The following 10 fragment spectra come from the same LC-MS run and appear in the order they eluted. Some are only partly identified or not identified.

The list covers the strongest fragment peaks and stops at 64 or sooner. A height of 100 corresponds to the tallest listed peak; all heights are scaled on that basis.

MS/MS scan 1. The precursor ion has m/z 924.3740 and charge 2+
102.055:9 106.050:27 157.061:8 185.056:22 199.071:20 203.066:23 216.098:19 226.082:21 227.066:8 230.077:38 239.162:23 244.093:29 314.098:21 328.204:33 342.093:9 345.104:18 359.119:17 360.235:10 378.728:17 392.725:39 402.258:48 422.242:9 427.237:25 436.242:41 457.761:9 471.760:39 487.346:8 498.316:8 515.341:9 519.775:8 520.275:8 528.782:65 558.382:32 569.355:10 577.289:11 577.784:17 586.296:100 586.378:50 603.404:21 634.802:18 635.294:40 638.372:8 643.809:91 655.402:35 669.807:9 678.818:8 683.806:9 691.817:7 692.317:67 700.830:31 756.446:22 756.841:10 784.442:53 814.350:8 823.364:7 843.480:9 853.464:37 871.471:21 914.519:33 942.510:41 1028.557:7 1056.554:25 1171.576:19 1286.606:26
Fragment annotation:
106.050: y1+ +S
402.258: b2+ +[+144.1021]-TR
515.341: b3+ +L
586.378: b4+ +A
635.294: b10++
814.350: b13++ +DNE
203.066: y2-H2O+
498.316: b3-NH3+
569.355: b4-NH3+
655.402: b5-H3PO4+
784.442: b6-H3PO4+
871.471: b7-H3PO4+
436.242: b7-H3PO4++
942.510: b8-H3PO4+
471.760: b8-H3PO4++
1056.554: b9-H3PO4+
528.782: b9-H3PO4++
1171.576: b10-H3PO4+
586.296: b10-H3PO4++
1286.606: b11-H3PO4+
643.809: b11-H3PO4++
700.830: b12-H3PO4++
487.346: a3+
558.382: a4+
216.098: int. NE-CO
226.082: int. NE-H2O
230.077: int. ND
244.093: int. NE
345.104: int. NDD
359.119: int. DNE
102.055: immonium E
Candidates, best first:
1) [+144.1021]-TRLAS[+79.9663]ESANDDNEDS (confidence 99%)
Molecular formula: C65[13C]3H111N21[15N]O36P
Theoretical neutral mass: 1846.7340 Da
Protein's organism: Mus musculus

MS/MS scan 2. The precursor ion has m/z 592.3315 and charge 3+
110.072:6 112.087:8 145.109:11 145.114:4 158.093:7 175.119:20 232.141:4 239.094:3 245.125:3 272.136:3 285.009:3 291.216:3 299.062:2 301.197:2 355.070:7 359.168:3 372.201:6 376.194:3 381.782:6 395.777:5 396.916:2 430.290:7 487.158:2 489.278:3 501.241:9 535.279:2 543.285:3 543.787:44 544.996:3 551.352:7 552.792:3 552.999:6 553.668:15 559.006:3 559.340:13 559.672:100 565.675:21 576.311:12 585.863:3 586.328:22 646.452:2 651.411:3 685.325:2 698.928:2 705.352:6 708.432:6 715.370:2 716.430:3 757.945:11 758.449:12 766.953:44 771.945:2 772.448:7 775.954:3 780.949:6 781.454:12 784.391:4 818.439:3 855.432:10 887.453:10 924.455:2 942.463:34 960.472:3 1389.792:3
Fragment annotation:
175.119: y1+ +R
376.194: y3+ +NS
489.278: y4+ +I
576.311: y5+ +S
705.352: y6+ +E
818.439: y7+ +L
395.777: b3++ +[+144.1021]-TK[+144.1021]K[+144.1021]
158.093: y1-NH3+
245.125: y2-NH3+
359.168: y3-NH3+
887.453: y8-H3PO4+
716.430: y10-H3PO4++
430.290: b4-H3PO4++
551.352: b6-H3PO4++
651.411: b8-H3PO4++
708.432: b9-H3PO4++
559.672: p-H3PO4+++
586.328: p-H2O+++
112.087: immonium R-NH3
145.109: intact tag
Candidates, best first:
1) [+144.1021]-TK[+144.1021]K[+144.1021]S[+79.9663]LESINSR (confidence 99%)
Molecular formula: C64[13C]9H132N20[15N]3O25P
Theoretical neutral mass: 1773.9715 Da
Protein's organism: Mus musculus

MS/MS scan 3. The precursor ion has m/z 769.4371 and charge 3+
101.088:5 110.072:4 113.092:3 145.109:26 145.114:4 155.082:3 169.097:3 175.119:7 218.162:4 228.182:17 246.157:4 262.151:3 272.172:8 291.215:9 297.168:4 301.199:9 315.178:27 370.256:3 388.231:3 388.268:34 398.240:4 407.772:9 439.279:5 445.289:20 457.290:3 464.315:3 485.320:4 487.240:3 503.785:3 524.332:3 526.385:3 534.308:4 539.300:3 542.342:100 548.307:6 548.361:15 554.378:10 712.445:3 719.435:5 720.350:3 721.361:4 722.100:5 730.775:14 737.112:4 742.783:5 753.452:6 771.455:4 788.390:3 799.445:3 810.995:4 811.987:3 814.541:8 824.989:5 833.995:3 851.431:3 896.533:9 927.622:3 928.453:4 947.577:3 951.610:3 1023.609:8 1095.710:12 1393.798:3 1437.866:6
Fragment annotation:
291.215: y1+ +K[+144.1021]
388.268: y2+ +P
445.289: y3+ +G
542.342: y4+ +P
814.541: y5+ +K[+144.1021]
407.772: y5++
927.622: y6+ +L
464.315: y6++
1095.710: y8+ +PA
548.361: y8++
1437.866: y12+
719.435: y12++
947.577: y15++ +PSK[+144.1021]
246.157: b1+ +[+144.1021]-T
370.256: y2-H2O+
524.332: y4-H2O+
315.178: b2-H3PO4+
771.455: b5-H3PO4+
851.431: b5-H2O+
833.995: b13-H3PO4++
218.162: a1+
155.082: int. PG
169.097: int. AP
439.279: int. PSK[+144.1021]-H2O
457.290: int. PSK[+144.1021]
554.378: int. PALK[+144.1021]
145.109: intact tag
Candidates, best first:
1) [+144.1021]-TS[+79.9663]PSK[+144.1021]PSSAPALK[+144.1021]PGPK[+144.1021] (confidence 98%)
Molecular formula: C89[13C]12H173N24[15N]4O30P
Theoretical neutral mass: 2305.2894 Da
Protein's organism: Mus musculus

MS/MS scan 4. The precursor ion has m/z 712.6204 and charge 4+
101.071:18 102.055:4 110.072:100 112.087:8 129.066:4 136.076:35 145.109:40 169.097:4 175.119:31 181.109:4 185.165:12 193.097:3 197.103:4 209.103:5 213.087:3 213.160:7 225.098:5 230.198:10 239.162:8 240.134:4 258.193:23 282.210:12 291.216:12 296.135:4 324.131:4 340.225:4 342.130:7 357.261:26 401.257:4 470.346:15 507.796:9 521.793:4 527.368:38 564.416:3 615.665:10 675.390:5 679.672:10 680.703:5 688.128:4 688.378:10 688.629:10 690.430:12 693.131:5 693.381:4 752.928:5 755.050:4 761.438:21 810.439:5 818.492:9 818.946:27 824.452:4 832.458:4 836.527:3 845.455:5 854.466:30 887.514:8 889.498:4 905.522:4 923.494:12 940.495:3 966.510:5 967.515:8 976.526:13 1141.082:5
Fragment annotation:
175.119: y1+ +R
258.193: b1+ +[+144.1021]-I
357.261: b2+ +V
470.346: b3+ +I
527.368: b4+ +G
690.430: b5+ +Y
818.492: b6+ +Q
905.522: b7+ +S
521.793: b8++ +H
889.498: y7-H3PO4+
976.526: y8-H3PO4+
675.390: y10-H3PO4++
761.438: y12-H3PO4++
818.946: y13-H3PO4++
854.466: y14-H3PO4++
966.510: y16-H3PO4++
887.514: b7-H2O+
230.198: a1+
688.128: p-H3PO4++++
181.109: int. HA-CO
185.165: int. VI-CO
197.103: int. SH-CO
209.103: int. HA
213.160: int. VI
225.098: int. SH
296.135: int. SHA
324.131: int. HAD
101.071: immonium Q
110.072: immonium H
112.087: immonium R-NH3
136.076: immonium Y
145.109: intact tag
688.378: p-H3PO4++++ iso1
688.629: p-H3PO4++++ iso2
Candidates, best first:
1) [+144.1021]-IVIGYQSHADTATK[+144.1021]SGS[+79.9663]TTK[+144.1021]NR (confidence 35%)
2) [+144.1021]-IVIGYQSHADTATK[+144.1021]SGSTT[+79.9663]K[+144.1021]NR (confidence 30%)
3) [+144.1021]-IVIGYQSHADTATK[+144.1021]SGST[+79.9663]TK[+144.1021]NR (confidence 25%)
4) [+144.1021]-IVIGYQSHADTATK[+144.1021]S[+79.9663]GSTTK[+144.1021]NR (confidence 10%)
Protein's organism: Mus musculus

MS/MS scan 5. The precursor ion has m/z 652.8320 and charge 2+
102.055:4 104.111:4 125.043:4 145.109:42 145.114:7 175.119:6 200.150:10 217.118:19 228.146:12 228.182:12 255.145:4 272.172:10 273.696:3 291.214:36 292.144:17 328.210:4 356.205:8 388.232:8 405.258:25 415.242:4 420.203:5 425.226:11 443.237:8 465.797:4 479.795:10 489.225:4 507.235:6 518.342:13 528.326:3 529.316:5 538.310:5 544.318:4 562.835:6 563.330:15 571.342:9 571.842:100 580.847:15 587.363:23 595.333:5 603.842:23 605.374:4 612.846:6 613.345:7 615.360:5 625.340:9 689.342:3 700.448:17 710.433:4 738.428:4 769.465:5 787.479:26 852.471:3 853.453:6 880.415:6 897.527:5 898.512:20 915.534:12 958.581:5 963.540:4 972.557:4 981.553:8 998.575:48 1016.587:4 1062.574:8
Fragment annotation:
291.214: y1+ +K[+144.1021]
405.258: y2+ +N
518.342: y3+ +L
292.144: b1+ +[+144.1021]-M[+15.9949]
420.203: b2+ +Q
507.235: b3+ +S
388.232: y2-NH3+
587.363: y4-H3PO4+
700.448: y5-H3PO4+
787.479: y6-H3PO4+
915.534: y7-H3PO4+
356.205: b2-CH4SO+
443.237: b3-CH4SO+
489.225: b3-H2O+
689.342: b5-H3PO4+
603.842: p-H3PO4++
145.109: intact tag
Candidates, best first:
1) [+144.1021]-M[+15.9949]QSLS[+79.9663]LNK[+144.1021] (confidence 98%)
Molecular formula: C46[13C]6H94N13[15N]2O19PS
Theoretical neutral mass: 1303.6451 Da
Protein's organism: Mus musculus

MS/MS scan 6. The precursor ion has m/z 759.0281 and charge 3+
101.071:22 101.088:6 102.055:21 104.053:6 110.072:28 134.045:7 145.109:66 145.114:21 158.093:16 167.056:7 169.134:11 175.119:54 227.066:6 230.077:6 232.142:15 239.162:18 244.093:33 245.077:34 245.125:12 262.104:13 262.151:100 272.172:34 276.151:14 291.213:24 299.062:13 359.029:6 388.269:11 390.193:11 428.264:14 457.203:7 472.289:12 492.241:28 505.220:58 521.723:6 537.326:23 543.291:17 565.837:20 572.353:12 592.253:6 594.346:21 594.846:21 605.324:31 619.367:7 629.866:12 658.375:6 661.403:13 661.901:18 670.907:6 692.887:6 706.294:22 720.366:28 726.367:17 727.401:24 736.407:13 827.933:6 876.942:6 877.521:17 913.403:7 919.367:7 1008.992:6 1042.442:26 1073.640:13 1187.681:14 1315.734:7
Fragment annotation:
175.119: y1+ +R
262.151: y2+ +S
492.241: y4+ +TE
605.324: y5+ +I
877.521: y6+ +K[+144.1021]
1073.640: y8+ +PV
537.326: y8++
565.837: y9++ +G
1187.681: y10+ +G
594.346: y10++
629.866: y11++ +A
1315.734: y12+ +G
658.375: y12++
276.151: b1+ +[+144.1021]-M
390.193: b2+ +N
505.220: b3+ +D
592.253: b4+ +S
706.294: b5+ +N
158.093: y1-NH3+
245.125: y2-NH3+
692.887: y13-H3PO4++
736.407: y14-H3PO4++
919.367: b8-H3PO4+
726.367: p-H3PO4+++
230.077: int. ND
102.055: immonium E
104.053: immonium M
145.109: intact tag
594.846: y10++ iso1
Candidates, best first:
1) [+144.1021]-MNDSNSS[+79.9663]GAGGPVK[+144.1021]ITESR (confidence 95%)
2) [+144.1021]-MNDSNS[+79.9663]SGAGGPVK[+144.1021]ITESR (confidence 5%)
Molecular formula: C83[13C]6H152N27[15N]2O36PS
Theoretical neutral mass: 2274.0555 Da
Protein's organism: Mus musculus

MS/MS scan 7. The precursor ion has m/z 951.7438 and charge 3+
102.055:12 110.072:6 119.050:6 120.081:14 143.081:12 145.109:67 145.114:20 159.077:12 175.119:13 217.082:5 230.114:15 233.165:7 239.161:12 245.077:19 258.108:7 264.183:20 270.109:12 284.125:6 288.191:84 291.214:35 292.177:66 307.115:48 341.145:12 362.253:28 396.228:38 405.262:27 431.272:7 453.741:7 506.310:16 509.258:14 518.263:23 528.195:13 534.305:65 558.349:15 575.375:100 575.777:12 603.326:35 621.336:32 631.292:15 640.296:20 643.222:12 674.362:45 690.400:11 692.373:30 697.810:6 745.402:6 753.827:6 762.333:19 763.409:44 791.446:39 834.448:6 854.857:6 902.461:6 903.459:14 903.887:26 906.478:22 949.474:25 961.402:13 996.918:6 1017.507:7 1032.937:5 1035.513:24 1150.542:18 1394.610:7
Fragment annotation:
291.214: y1+ +K[+144.1021]
362.253: y2+ +A
575.375: y4+ +GR
288.191: y4++
690.400: y5+ +D
791.446: y6+ +T
396.228: y6++
906.478: y7+ +D
453.741: y7++
1035.513: y8+ +E
518.263: y8++
1150.542: y9+ +D
575.777: y9++
640.296: y10++ +E
1394.610: y11+ +D
697.810: y11++
762.333: y12++ +E
292.177: b1+ +[+144.1021]-F
405.262: b2+ +L
534.305: b3+ +E
621.336: b4+ +S
692.373: b5+ +A
763.409: b6+ +A
834.448: b7+ +A
949.474: b8+ +D
558.349: y4-NH3+
1017.507: y8-H2O+
509.258: y8-H2O++
631.292: y10-H2O++
903.887: y15-H3PO4++
961.402: y16-H3PO4++
996.918: y17-H3PO4++
603.326: b4-H2O+
674.362: b5-H2O+
745.402: b6-H2O+
264.183: a1+
506.310: a3+
143.081: int. AA
159.077: int. SA
217.082: int. ES
230.114: int. SAA
245.077: int. DE
258.108: int. AAD
102.055: immonium E
120.081: immonium F
145.109: intact tag
Candidates, best first:
1) [+144.1021]-FLESAAADVS[+79.9663]DEDEDEDTDGRAK[+144.1021] (confidence 99%)
Molecular formula: C108[13C]6H178N29[15N]2O52P
Theoretical neutral mass: 2852.2117 Da
Protein's organism: Mus musculus

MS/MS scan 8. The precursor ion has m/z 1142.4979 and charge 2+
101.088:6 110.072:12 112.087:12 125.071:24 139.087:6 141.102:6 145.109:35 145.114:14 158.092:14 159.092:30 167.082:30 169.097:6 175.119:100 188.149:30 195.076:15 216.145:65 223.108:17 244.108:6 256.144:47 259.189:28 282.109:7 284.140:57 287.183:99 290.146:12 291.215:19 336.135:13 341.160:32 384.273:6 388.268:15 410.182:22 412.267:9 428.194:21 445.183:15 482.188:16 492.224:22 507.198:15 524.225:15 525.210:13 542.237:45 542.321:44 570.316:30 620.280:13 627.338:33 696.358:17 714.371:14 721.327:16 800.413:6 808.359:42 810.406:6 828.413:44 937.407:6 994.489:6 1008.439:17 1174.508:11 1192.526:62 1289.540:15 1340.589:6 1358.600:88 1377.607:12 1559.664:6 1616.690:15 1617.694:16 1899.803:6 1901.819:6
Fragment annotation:
175.119: y1+ +R
290.146: y2+ +D
492.224: y4+ +AM
620.280: y5+ +Q
721.327: y6+ +T
808.359: y7+ +S
937.407: y8+ +E
1008.439: y9+ +A
1192.526: y11+ +PS
216.145: b1+ +[+144.1021]-A
287.183: b2+ +A
570.316: b4+ +PW
627.338: b5+ +G
714.371: b6+ +S
828.413: b7+ +N
158.092: y1-NH3+
1174.508: y11-H2O+
1358.600: y13-H3PO4+
1559.664: y15-H3PO4+
1616.690: y16-H3PO4+
696.358: b6-H2O+
810.406: b7-H2O+
994.489: b9-H3PO4+
188.149: a1+
259.189: a2+
542.321: a4+
800.413: a7+
141.102: int. AP-CO
169.097: int. AP
244.108: int. WG
256.144: int. PW-CO
284.140: int. PW
341.160: int. PWG
428.194: int. PWGS
445.183: int. WGSN
542.237: int. PWGSN
112.087: immonium R-NH3
159.092: immonium W
145.109: intact tag
1617.694: y16-H3PO4+ iso1
Candidates, best first:
1) [+144.1021]-AAPWGSNPS[+79.9663]PSAESTQAMDR (confidence 99%)
Molecular formula: C89[13C]3H143N27[15N]O36PS
Theoretical neutral mass: 2282.9749 Da
Protein's organism: Mus musculus

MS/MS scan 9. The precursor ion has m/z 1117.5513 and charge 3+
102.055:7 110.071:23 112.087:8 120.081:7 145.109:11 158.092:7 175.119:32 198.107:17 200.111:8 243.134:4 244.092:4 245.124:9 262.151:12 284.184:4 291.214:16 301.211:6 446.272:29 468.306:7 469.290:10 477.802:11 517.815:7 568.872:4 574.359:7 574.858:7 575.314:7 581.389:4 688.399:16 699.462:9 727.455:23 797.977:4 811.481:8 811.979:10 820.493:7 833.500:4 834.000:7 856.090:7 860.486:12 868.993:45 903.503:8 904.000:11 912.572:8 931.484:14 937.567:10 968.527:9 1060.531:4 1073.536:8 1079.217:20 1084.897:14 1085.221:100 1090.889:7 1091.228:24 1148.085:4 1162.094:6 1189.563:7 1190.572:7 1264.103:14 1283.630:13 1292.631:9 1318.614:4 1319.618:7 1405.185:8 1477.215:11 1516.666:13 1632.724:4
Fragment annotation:
175.119: y1+ +R
262.151: y2+ +S
446.272: y4+ +AL
575.314: y5+ +E
688.399: y6+ +L
931.484: y8+ +NE
1060.531: y9+ +E
1189.563: y10+ +E
1318.614: y11+ +E
301.211: b1+ +[+144.1021]-R
727.455: b5+
477.802: b7++ +AR
811.481: b13++
868.993: b14++ +D
158.092: y1-NH3+
245.124: y2-NH3+
1516.666: y13-H3PO4+
468.306: b3-NH3+
581.389: b4-NH3+
937.567: b7-NH3+
469.290: b7-NH3++
517.815: b8-NH3++
574.359: b9-NH3++
860.486: b14-NH3++
903.503: b15-H3PO4++
699.462: a5+
1084.897: p-H3PO4+++
243.134: int. LE
244.092: int. EN
102.055: immonium E
112.087: immonium R-NH3
145.109: intact tag
574.858: b9-NH3++ iso1
811.979: b13++ iso1
904.000: b15-H3PO4++ iso1
1190.572: y10+ iso1
Candidates, best first:
1) [+144.1021]-RLALEARPLLSQEDS[+79.9663]EEEENELEALSR (confidence 99%)
Molecular formula: C134[13C]3H229N39[15N]O55P
Theoretical neutral mass: 3349.6161 Da
Protein's organism: Mus musculus

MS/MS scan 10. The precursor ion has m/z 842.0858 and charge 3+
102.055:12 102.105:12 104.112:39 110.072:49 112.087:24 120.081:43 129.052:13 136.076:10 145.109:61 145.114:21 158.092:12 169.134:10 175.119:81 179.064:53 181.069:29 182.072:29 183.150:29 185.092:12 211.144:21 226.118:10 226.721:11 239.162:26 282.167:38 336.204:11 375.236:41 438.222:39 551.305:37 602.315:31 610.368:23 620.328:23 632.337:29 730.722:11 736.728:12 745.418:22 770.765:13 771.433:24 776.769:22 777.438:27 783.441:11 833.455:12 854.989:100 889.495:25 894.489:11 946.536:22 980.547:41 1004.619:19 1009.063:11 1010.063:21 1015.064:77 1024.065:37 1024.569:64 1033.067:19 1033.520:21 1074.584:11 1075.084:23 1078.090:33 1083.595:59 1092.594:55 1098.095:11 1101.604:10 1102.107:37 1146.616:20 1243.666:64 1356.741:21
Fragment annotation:
175.119: y1+ +R
375.236: y3+ +LS
632.337: y6+ +GAE
745.418: y7+ +L
1033.520: y10+ +NSS
1146.616: y11+ +L
1243.666: y12+ +P
1356.741: y13+ +L
854.989: y16++ +PVR
282.167: b1+ +[+144.1021]-H
158.092: y1-NH3+
889.495: y17-H3PO4++
438.222: b3-H3PO4+
551.305: b4-H3PO4+
102.055: immonium E
110.072: immonium H
112.087: immonium R-NH3
145.109: intact tag
Candidates, best first:
1) [+144.1021]-HSS[+79.9663]IS[+79.9663]PVRLPLNSSLGAELSR (confidence 65%)
2) [+144.1021]-HS[+79.9663]SIS[+79.9663]PVRLPLNSSLGAELSR (confidence 30%)
Protein's organism: Mus musculus

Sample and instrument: Sample from Mus musculus. Cleavage enzyme: trypsin. The instrument in this experiment was Q Exactive.